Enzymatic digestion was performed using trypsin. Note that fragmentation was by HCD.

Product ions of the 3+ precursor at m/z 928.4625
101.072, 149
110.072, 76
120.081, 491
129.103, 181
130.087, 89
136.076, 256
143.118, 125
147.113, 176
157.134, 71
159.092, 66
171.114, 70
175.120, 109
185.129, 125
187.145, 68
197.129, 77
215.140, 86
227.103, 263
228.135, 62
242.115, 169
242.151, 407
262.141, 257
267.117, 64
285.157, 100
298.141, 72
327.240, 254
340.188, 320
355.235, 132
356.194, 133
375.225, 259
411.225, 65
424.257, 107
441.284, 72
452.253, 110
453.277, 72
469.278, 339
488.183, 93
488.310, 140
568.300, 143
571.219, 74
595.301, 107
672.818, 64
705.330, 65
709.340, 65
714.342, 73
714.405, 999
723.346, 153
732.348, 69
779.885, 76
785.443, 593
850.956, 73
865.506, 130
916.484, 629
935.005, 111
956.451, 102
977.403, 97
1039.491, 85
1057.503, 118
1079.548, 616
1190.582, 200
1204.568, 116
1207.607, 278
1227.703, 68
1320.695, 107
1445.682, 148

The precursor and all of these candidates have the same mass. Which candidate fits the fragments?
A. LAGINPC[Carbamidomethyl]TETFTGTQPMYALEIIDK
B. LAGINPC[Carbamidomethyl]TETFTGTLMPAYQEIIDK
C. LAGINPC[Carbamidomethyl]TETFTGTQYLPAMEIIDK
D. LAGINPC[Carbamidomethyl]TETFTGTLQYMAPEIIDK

D, i.e. LAGINPC[Carbamidomethyl]TETFTGTLQYMAPEIIDK.

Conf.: 99%
What each peak is: 101.072 [Q immonium]; 120.081 [F immonium]; 129.103 [y1-H2O]; 130.087 [y1-NH3]; 136.076 [Y immonium]; 143.118 [internal GI-CO]; 147.113 [y1]; 157.134 [a2]; 171.114 [internal GI]; 185.129 [b2]; 187.145 [internal TL-CO]; 197.129 [internal TL-H2O]; 215.140 [internal TL]; 227.103 [internal PE]; 228.135 [internal IN]; 242.151 [b3]; 262.141 [y2]; 285.157 [internal GIN]; 298.141 [internal APE]; 327.240 [a4]; 340.188 [internal PEI]; 355.235 [b4]; 356.194 [internal AGIN]; 375.225 [y3]; 411.225 [internal APEI]; 441.284 [a5]; 452.253 [b5-NH3]; 469.278 [b5]; 488.183 [internal PC[Carbamidomethyl]TE]; 488.310 [y4]; 568.300 [internal PEIID]; 595.301 [y10-H2O^2]; 709.340 [b7-NH3]; 714.405 [y6]; 785.443 [y7]; 916.484 [y8]; 956.451 [b9]; 1039.491 [b10-H2O]; 1057.503 [b10]; 1079.548 [y9]; 1190.582 [y10-NH3]; 1204.568 [b11]; 1207.607 [y10]; 1320.695 [y11]; 1445.682 [b14-H2O]